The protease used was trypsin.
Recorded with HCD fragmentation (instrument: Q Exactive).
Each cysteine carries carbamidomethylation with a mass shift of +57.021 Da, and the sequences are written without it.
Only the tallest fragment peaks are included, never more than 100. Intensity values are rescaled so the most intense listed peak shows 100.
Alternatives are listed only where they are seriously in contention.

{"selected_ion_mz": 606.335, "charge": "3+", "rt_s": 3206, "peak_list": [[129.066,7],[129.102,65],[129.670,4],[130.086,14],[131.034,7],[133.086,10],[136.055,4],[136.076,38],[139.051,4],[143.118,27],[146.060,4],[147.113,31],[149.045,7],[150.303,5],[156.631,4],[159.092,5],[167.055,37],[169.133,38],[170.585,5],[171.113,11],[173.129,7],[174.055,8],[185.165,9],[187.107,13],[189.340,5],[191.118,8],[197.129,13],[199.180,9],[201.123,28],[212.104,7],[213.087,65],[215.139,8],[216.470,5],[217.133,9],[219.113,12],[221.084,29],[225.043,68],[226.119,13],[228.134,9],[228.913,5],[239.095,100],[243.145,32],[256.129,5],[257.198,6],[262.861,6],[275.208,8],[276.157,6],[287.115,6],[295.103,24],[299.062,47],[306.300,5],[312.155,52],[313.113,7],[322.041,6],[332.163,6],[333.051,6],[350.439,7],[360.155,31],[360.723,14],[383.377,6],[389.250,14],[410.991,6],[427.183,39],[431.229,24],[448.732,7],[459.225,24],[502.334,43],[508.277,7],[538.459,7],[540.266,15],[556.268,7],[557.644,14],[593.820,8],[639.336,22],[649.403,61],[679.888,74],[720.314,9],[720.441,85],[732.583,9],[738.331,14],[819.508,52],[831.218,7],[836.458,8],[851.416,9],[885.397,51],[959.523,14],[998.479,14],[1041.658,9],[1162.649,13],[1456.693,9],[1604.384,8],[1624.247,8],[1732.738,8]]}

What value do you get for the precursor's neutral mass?
In daltons, 1815.983, from (m/z − 1.00728) × 3.

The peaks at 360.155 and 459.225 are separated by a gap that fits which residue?
It works out to 99.070, which fits valine (V) (residue mass 99.068).

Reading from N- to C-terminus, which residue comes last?
Lysine [K].

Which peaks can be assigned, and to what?
y1-H2O+ (129.102), y1-NH3+ (130.086), y1+ (147.113), a2+ (217.133), y2-H2O+ (257.198), y2+ (275.208), int PDV (312.155), a3+ (332.163), b3+ (360.155), y6++ (360.723), y3+ (389.250), int PVDD (427.183), a4+ (431.229), b4+ (459.225), y4+ (502.334), int PDVPV (508.277), int PVDDL (540.266), int PVDDLV (639.336), y5+ (649.403), y12++ (679.888), y6+ (720.441), y7+ (819.508), b8+ (885.397), b9+ (998.479), y10+ (1162.649)

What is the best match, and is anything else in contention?
1) FPDVPVDDLVAFLNKK	confident

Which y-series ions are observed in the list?
y1, y2, y3, y4, y5, y6, y7, y10 and y12.